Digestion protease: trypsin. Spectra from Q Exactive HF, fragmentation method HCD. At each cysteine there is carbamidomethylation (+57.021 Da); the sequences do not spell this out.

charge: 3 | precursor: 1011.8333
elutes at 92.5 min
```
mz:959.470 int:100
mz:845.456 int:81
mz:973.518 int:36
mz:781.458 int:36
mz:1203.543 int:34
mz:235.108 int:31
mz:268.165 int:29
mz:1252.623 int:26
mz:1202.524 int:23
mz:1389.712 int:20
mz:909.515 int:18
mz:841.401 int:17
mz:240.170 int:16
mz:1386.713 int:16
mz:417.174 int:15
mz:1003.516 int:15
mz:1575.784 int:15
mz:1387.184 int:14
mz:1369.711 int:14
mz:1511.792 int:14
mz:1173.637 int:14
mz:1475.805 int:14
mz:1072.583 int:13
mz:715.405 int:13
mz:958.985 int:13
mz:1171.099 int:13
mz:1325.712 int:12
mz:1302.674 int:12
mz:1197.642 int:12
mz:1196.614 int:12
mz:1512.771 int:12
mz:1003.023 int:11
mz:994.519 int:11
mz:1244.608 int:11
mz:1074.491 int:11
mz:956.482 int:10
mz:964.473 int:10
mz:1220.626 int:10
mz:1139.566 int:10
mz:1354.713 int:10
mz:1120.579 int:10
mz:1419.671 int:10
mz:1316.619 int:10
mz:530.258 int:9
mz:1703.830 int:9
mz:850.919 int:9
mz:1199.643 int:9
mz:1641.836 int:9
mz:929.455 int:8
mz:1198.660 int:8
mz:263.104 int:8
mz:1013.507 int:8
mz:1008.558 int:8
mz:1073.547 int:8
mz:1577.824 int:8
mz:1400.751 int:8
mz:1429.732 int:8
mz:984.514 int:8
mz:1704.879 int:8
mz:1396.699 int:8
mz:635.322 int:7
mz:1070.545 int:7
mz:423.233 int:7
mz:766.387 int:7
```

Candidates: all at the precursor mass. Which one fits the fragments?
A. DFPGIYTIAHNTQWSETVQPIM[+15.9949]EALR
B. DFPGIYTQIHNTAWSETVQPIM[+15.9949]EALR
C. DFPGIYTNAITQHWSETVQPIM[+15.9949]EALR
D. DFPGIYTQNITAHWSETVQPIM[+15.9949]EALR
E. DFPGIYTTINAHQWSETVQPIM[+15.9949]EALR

DFPGIYTTINAHQWSETVQPIM[+15.9949]EALR, listed as E.

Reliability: secure, 99%
Annotated peaks: a2 (235.11), b2 (263.10), PGI internal (268.17), b4 (417.17), y7(2+) (423.23), b5 (530.26), y5 (635.32), y7-CH4SO (781.46), y7 (845.46), y8-CH4SO (909.52), y16(2+) (956.48), y8 (973.52), y17(2+) (1013.51), y9 (1072.58), y19(2+) (1120.58), y20(2+) (1171.10), y10 (1173.64), y21-CH4SO(2+) (1220.63), y21(2+) (1252.62), y11 (1302.67), y12-CH4SO (1325.71), y12 (1389.71), y13-CH4SO (1511.79), y13 (1575.78), y14 (1703.83)